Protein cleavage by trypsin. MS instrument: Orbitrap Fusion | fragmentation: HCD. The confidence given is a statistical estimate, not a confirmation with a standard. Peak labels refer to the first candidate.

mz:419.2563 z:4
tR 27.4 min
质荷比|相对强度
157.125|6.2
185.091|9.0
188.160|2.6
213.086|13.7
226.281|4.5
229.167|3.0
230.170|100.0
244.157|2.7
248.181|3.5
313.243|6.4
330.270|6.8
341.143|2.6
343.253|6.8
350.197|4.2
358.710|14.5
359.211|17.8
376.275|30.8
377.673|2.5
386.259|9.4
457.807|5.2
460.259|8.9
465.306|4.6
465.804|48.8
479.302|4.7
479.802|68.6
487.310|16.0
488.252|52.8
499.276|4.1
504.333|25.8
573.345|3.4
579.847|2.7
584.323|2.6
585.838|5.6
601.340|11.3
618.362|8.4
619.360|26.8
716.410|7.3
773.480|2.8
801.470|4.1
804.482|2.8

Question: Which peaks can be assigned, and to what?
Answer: y1+ +K[TMT6plex] 376.275, y2+ +Q 504.333, y3+ +D 619.360, y4+ +P 716.410, y4++ 358.710, b1+ +[TMT6plex]-E 359.211, b2+ +E 488.252, b3+ +L 601.340, b4++ +K[TMT6plex] 479.802, b6++ +PD 585.838, y2-NH3+ 487.310, y2-NH3++ 244.157, y4-NH3++ 350.197, a2+ 460.259, a3+ 573.345, internal PD-CO 185.091, internal PD 213.086, internal PDQ 341.143, whole tag 230.170

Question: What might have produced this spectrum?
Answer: [TMT6plex]-EELK[TMT6plex]PDQK[TMT6plex] (confidence 0.99)

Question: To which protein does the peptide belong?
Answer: Signal recognition particle subunit SRP68 (SRP68, Q9UHB9), residues 353 to 360.

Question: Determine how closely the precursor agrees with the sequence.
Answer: Calculation gives m/z 419.2565, hence an error of -0.4 ppm.